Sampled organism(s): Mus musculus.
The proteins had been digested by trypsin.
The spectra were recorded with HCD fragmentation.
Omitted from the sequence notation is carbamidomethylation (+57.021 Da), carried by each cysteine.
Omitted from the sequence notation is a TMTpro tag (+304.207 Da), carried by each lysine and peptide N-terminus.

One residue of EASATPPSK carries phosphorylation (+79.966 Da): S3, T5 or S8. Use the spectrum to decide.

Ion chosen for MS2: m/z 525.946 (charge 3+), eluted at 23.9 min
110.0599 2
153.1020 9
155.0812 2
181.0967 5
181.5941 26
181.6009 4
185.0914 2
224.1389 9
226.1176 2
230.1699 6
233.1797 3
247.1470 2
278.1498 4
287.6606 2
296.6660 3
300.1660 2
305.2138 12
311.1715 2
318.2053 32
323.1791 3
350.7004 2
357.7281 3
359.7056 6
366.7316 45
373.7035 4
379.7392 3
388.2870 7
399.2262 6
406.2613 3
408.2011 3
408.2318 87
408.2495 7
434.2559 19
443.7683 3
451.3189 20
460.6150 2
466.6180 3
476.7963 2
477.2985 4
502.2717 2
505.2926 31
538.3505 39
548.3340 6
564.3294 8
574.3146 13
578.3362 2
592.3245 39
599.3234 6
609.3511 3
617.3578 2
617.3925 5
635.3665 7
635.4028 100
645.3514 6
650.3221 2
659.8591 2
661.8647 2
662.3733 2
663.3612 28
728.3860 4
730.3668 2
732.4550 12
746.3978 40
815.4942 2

The assignment to T5 agrees with b3 at 592.3245 and b4 at 663.3612, while the assignment to S3 does not. A modification at T5 accounts for y4^2+ at 366.7316, y2 at 538.3505 and y3 at 635.4028, whereas one at S8 does not. The modification is placed on T5, which gives EASAT[+79.9663]PPSK.

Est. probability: 0.99
Fragment matches:
185.0914,int(PS)
305.2138,tag ion
318.2053,y3^2+
357.7281,y4-H2O^2+
366.7316,y4^2+
406.2613,a1
408.2495,y5-H3PO4^2+
434.2559,b1
443.7683,y6-H3PO4^2+
451.3189,y1
477.2985,a2
505.2926,b2
538.3505,y2
564.3294,a3
574.3146,b3-H2O
592.3245,b3
617.3925,y3-H2O
635.3665,a4
635.4028,y3
645.3514,b4-H2O
663.3612,b4
732.4550,y4
746.3978,b5-H3PO4
815.4942,y5-H3PO4